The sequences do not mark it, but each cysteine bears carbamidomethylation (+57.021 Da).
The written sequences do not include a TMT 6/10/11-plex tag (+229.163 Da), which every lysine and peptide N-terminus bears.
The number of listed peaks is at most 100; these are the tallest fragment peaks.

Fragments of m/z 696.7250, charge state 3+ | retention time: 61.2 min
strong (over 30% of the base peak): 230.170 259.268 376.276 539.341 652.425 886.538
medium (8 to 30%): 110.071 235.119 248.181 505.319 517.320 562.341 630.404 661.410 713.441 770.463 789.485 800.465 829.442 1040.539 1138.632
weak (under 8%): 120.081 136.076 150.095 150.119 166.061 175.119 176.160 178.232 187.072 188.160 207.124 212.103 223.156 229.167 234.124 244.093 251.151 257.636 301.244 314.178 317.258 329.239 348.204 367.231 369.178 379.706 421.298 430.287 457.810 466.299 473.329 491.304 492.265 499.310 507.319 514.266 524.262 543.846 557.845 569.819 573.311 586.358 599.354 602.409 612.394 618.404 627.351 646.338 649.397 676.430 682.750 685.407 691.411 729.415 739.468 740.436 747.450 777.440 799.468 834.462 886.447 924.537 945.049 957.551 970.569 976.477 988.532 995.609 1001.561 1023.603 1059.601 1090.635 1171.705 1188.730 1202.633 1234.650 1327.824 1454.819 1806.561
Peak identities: {"y1 +K": 376.276, "y2 +Y": 539.341, "y3 +L": 652.425, "y4 +H": 789.485, "y5 +P": 886.538, "y6 +D": 1001.561, "b1 +V": 329.239, "b2 +T": 430.287, "b3 +S": 517.320, "b4 +L": 630.404, "b5 +M(ox)": 777.440, "b6 +G": 834.462, "b8 +PG": 988.532, "b10 +VD": 1202.633, "b3-H2O": 499.310, "b4-H2O": 612.394, "b5-CH4SO": 713.441, "b6-CH4SO": 770.463, "b8-CH4SO": 924.537, "b9-CH4SO": 1023.603, "b10-CH4SO": 1138.632, "a1": 301.244, "a4": 602.409, "internal GPG": 212.103, "internal PHL": 348.204, "internal PGVD": 369.178, "imm H": 110.071, "imm Y": 136.076, "tag ion": 230.170}
Candidates, best first:
* VTSLM(ox)GPGVDPHLYK: almost certain
Modifications: oxidation on M5
Calculated mass: 2087.1491 Da
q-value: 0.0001
Source protein: Manganese-binding lipoprotein MntA (mntA, O34385)
Protein positions: 55-69
Protein's organism: Bacillus subtilis
Measured neutral mass: 2087.153 Da
Order not shown by the fragments: P7-G8

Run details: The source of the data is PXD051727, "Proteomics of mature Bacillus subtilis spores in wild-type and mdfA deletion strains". Species: Bacillus subtilis PY79. Sample conditions: strain: PY79; material: mature spores; extract: high pH reversed-phase peptide fraction; fraction: 6. The digesting enzyme was trypsin. Instrument for these spectra: Orbitrap Fusion.